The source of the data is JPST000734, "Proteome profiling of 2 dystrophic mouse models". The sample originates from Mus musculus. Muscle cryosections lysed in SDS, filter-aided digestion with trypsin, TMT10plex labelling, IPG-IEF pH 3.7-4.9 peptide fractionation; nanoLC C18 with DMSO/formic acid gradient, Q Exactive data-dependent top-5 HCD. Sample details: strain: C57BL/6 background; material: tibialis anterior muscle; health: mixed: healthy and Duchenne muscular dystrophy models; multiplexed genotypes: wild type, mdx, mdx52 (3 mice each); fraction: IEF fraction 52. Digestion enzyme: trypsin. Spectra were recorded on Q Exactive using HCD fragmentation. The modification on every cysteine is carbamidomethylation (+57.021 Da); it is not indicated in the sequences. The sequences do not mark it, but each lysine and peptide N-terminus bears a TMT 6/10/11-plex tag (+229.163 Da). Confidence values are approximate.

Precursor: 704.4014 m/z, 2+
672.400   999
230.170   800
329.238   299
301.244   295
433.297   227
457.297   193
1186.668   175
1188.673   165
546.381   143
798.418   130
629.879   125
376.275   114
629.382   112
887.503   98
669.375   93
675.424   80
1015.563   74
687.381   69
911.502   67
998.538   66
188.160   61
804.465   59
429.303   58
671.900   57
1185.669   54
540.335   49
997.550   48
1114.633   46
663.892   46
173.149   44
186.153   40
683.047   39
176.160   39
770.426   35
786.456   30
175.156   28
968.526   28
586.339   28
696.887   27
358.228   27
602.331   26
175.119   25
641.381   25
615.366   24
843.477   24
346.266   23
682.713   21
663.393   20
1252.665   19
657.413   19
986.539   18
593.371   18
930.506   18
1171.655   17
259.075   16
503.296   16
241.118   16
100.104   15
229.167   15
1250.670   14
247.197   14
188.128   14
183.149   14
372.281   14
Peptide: VQM(ox)EELGK
P(correct): 99%
Competing matches: -
Molecular formula: C55[13C]8H108N12[15N]2O19S
Theoretical neutral mass: 1406.7845 Da
Precursor mass error: +2.7 ppm
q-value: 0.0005
Neutral mass: 1406.788 Da
Peak assignments:
672.400   999 [parent-CH4SO^2]
230.170   800 [tag ion]
329.238   299 [b1]
301.244   295 [a1]
433.297   227 [y2]
457.297   193 [b2]
1186.668   175 [n/a]
1188.673   165 [n/a]
546.381   143 [y3]
798.418   130 [b5-CH4SO]
629.879   125 [n/a]
376.275   114 [y1]
629.382   112 [n/a]
887.503   98 [y6-CH4SO]
669.375   93 [b4-CH4SO]
675.424   80 [y4]
1015.563   74 [y7-CH4SO]
687.381   69 [n/a]
911.502   67 [b6-CH4SO]
998.538   66 [n/a]
188.160   61 [n/a]
804.465   59 [y5]
429.303   58 [a2]
671.900   57 [n/a]
1185.669   54 [n/a]
540.335   49 [b3-CH4SO]
997.550   48 [n/a]
1114.633   46 [n/a]
663.892   46 [n/a]
173.149   44 [n/a]
186.153   40 [n/a]
683.047   39 [n/a]
176.160   39 [n/a]
770.426   35 [n/a]
786.456   30 [y5-H2O]
175.156   28 [n/a]
968.526   28 [b7-CH4SO]
586.339   28 [n/a]
696.887   27 [n/a]
358.228   27 [n/a]
602.331   26 [n/a]
175.119   25 [n/a]
641.381   25 [n/a]
615.366   24 [n/a]
843.477   24 [n/a]
346.266   23 [n/a]
682.713   21 [n/a]
663.393   20 [n/a]
1252.665   19 [n/a]
657.413   19 [y4-H2O]
986.539   18 [n/a]
593.371   18 [n/a]
930.506   18 [n/a]
1171.655   17 [n/a]
259.075   16 [n/a]
503.296   16 [n/a]
241.118   16 [n/a]
100.104   15 [n/a]
229.167   15 [n/a]
1250.670   14 [n/a]
247.197   14 [n/a]
188.128   14 [n/a]
183.149   14 [n/a]
372.281   14 [n/a]